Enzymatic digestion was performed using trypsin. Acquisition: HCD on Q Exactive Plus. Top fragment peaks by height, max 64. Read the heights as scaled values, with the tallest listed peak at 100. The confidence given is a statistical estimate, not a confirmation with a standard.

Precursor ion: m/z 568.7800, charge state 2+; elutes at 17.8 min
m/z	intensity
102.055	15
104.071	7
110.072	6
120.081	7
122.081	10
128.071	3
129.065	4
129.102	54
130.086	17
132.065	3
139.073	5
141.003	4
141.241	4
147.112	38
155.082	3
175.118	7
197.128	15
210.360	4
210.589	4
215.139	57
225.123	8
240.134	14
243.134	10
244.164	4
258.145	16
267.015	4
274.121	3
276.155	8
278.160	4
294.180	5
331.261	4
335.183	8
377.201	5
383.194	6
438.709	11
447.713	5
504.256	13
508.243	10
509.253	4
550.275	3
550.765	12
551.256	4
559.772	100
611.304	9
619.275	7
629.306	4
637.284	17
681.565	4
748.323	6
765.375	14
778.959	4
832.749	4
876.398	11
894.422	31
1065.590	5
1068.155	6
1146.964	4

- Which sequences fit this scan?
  {"EIEKEMTEK": 0.99}

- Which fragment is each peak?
  a(1) at 102.06, y(1)-H2O at 129.10, y(1)-NH3 at 130.09, y(1) at 147.11, a(2) at 215.14, b(2)-H2O at 225.12, b(2) at 243.13, y(2)-H2O at 258.15, y(2) at 276.16, y(3) at 377.20, y(6)++ at 383.19, y(7)-H2O++ at 438.71, y(7)++ at 447.71, y(8)++ at 504.26, y(4) at 508.24, precursor-H2O++ at 559.77, b(5)-H2O at 611.30, y(5)-H2O at 619.28, b(5) at 629.31, y(5) at 637.28, y(6) at 765.38, y(7) at 894.42

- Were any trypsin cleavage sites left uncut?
  1 in total, after K4.

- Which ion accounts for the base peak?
  You are looking at precursor-H2O++ at m/z 559.772, which corresponds to the whole peptide after loss of water.

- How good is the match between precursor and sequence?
  The error is +2.1 ppm relative to the theoretical m/z of 568.7788.